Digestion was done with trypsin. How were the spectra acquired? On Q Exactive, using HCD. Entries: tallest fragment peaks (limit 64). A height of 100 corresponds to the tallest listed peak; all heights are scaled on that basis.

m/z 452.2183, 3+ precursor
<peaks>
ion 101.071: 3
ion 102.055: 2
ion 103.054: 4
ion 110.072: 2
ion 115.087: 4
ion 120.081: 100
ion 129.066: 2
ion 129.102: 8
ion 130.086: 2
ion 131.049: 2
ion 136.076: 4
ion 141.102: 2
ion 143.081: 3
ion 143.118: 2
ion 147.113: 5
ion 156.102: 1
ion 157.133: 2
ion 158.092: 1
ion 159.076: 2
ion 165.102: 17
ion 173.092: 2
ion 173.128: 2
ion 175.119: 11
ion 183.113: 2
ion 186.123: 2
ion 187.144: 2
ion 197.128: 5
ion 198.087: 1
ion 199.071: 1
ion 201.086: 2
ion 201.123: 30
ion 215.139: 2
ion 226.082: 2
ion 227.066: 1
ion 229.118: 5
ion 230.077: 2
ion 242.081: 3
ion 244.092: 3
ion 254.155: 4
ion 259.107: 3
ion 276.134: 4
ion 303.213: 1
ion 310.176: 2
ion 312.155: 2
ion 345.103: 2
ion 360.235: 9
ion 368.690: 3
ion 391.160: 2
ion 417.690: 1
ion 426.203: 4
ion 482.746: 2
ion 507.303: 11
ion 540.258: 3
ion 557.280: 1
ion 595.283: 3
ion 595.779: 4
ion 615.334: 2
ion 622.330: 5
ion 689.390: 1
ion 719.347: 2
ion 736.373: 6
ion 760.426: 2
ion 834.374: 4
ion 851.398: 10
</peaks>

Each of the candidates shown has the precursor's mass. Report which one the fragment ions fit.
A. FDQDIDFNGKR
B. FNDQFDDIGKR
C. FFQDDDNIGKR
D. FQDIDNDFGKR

D, namely FQDIDNDFGKR. Matched b and y ion counts: 7 for A, 3 for B, 3 for C and 14 for D.

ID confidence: 99%
Ion assignments:
120.081: Imm-F
201.123: internal DI-CO
175.119: y1
507.303: y4
851.398: y7
360.235: y3
736.373: y6
229.118: internal DI
622.330: y5
595.779: y10-NH3(2+)
426.203: y7(2+)
276.134: b2
834.374: y7-NH3
254.155: y4(2+)
259.107: b2-NH3
244.092: internal QD
101.071: Imm-Q
540.258: y9(2+)
595.283: y10-H2O(2+)
368.690: y6(2+)
391.160: b3
230.077: internal DN
719.347: y6-NH3
482.746: y8(2+)
345.103: internal DND
186.123: internal GK
158.092: y1-NH3
417.690: y7-NH3(2+)
303.213: y2